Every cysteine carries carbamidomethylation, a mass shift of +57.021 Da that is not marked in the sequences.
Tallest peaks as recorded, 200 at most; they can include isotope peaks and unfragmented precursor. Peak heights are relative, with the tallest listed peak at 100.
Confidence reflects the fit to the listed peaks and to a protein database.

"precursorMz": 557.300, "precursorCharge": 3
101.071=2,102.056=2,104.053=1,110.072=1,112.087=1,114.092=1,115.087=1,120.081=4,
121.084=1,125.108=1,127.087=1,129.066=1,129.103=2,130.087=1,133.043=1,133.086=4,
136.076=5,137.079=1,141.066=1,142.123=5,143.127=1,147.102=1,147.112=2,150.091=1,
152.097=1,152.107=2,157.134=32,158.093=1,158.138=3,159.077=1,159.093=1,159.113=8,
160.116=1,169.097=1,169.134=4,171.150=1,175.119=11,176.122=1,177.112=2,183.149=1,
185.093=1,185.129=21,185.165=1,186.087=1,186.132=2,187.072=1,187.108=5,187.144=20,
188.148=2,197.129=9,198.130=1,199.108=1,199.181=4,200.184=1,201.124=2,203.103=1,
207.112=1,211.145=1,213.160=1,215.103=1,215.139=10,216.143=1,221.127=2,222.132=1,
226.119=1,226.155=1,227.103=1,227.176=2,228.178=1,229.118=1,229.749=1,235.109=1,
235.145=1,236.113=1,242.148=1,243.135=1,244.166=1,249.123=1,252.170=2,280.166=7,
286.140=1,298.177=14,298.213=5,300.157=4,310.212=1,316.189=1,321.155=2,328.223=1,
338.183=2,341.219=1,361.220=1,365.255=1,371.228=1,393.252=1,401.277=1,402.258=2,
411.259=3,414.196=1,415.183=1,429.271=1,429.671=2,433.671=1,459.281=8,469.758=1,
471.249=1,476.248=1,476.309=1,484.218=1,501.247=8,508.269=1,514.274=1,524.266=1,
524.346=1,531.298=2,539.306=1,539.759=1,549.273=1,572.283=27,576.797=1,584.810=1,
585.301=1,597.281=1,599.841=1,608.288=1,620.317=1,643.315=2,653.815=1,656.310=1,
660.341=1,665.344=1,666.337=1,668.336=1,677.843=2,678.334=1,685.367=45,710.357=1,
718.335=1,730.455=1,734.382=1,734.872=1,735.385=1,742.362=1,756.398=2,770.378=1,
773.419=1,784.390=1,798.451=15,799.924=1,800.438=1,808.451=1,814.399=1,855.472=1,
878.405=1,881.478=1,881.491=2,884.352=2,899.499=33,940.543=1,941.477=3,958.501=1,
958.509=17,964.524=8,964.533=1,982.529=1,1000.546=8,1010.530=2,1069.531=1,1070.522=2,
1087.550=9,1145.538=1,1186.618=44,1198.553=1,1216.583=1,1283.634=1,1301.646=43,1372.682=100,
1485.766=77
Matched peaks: imm Q at 101.071, imm E at 102.056, imm R-NH3 at 112.087, a(2) at 157.134, y(1)-NH3 at 158.093, a(2) M+1 at 158.138, internal AD-CO at 159.077, y(1) at 175.119, y(1) M+1 at 176.122, b(2) at 185.129, internal GQ at 186.087, b(2) M+1 at 186.132, internal AD at 187.072, internal DV-CO at 187.108, internal LI-CO at 199.181, internal LI-CO M+1 at 200.184, internal VE-CO at 201.124, internal DV at 215.103, internal LE-CO at 215.139, internal LE-CO M+1 at 216.143, internal LI at 227.176, internal LI M+1 at 228.178, internal VE at 229.118, internal QL at 242.148, internal LE at 243.135, internal ADV at 286.140, b(3) at 298.213, internal IAD at 300.157, y(3) at 402.258, internal VEGQ at 414.196, internal ADVE at 415.183, y(8)-NH3++ at 471.249, y(4)-NH3 at 514.274, y(4) at 531.298, y(10)-H2O++ at 584.810, y(10)-NH3++ at 585.301, y(5)-NH3 at 643.315, y(5) at 660.341, y(12)-H2O++ at 677.843, y(12)-NH3++ at 678.334, y(13)-H2O++ at 734.382, y(13)-NH3++ at 734.872, y(6)-NH3 at 756.398, y(14)++ at 799.924, y(8)-NH3 at 941.477, y(8) at 958.509, y(9)-H2O at 1069.531, y(9)-NH3 at 1070.522, y(9) at 1087.550, y(10) at 1186.618, y(11)-H2O at 1283.634, y(11) at 1301.646, y(12) at 1372.682, y(13) at 1485.766
Candidate: ALIADVEGQLEEARR
Match probability: 99%
Other contenders: -
PTMs: none
Chemical formula: C70H120N22O25
Monoisotopic mass: 1668.8795 Da
Share of listed intensity explained: 58%
Cleavages seen: 11 of 14
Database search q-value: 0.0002
Taxon: Trypanosoma brucei
Measured neutral mass: 1668.878 Da
Order not shown by the fragments: G8-L10, A13-R14

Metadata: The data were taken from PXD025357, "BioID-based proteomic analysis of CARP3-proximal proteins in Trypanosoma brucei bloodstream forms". Biological source: Trypanosoma brucei. Digestion of the proteins employed trypsin. Instrument of acquisition: Q Exactive. Fragment peaks have been charge-reduced to 1+ wherever their charge could be determined.